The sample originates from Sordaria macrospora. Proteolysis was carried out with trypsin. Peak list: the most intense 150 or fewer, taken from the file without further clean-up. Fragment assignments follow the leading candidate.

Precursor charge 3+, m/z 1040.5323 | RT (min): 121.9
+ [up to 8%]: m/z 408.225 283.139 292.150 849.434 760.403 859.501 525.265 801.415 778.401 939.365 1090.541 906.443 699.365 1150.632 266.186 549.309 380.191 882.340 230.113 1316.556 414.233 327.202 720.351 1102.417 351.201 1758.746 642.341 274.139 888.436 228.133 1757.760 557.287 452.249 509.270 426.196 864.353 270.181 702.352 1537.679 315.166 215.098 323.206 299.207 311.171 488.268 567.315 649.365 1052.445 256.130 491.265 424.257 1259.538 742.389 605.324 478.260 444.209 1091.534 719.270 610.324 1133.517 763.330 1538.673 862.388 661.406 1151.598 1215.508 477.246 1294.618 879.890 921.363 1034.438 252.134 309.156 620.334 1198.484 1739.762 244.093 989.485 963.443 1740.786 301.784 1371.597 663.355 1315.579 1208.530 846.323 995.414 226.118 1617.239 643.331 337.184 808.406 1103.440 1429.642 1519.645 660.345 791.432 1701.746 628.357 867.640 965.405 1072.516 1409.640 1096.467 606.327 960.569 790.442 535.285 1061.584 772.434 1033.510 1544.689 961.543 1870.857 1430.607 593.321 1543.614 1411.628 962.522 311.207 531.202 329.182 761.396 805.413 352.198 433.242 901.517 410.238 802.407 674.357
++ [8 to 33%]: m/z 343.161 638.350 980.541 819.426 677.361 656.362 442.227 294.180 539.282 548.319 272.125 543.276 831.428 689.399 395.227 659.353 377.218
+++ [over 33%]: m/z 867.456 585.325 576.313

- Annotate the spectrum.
  292.150,y_3 +TTA
488.268,y_5 +PV
585.325,y_6 +P
642.341,y_7 +G
699.365,y_8 +G
867.456,y_10 +PA
980.541,y_11 +L
1150.632,y_13 +GI
215.098,b_2 +DV
272.125,b_3 +G
343.161,b_4 +A
442.227,b_5 +V
543.276,b_6 +T
656.362,b_7 +L
819.426,b_8 +Y
906.443,b_9 +S
1294.618,b_13
1409.640,b_14 +D
1537.679,b_15 +Q
1757.760,b_17 +YG
1870.857,b_18 +L
274.139,y_3-18
567.315,y_6-18
849.434,y_10-18
962.522,y_11-18
525.265,b_6-18
638.350,b_7-18
801.415,b_8-18
888.436,b_9-18
989.485,b_10-18
1090.541,b_11-18
1739.762,b_17-18
315.166,a_4
414.233,a_5
791.432,a_8
226.118,int(PAG)
228.133,int(VGA)
244.093,int(DQ)
252.134,int(GPP)
270.181,int(GLV)
283.139,int(PAGG)
294.180,int(PPV)
309.156,int(GGPP)
327.202,int(VGAV)
329.182,int(GAVT)
351.201,int(GPPV)
380.191,int(PAGGP)
395.227,int(PPVT)
433.242,int(YGLV)
477.246,int(PAGGPP)
1538.673,b_15 13C

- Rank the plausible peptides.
  - DVGAVTLYSTTGEDQYGLVGILPAGGPPVTTA [99%]

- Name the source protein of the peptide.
  APP protein (app, Q50JB7), residues 116 to 147.

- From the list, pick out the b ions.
  b2, b3, b4, b5, b6, b7, b8, b9, b13, b14, b15, b17 and b18.

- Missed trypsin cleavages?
  The peptide contains none.

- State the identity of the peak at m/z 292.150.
  The ion at m/z 292.150 is y_3, corresponding to the last 3 residues (TTA), charge 1+.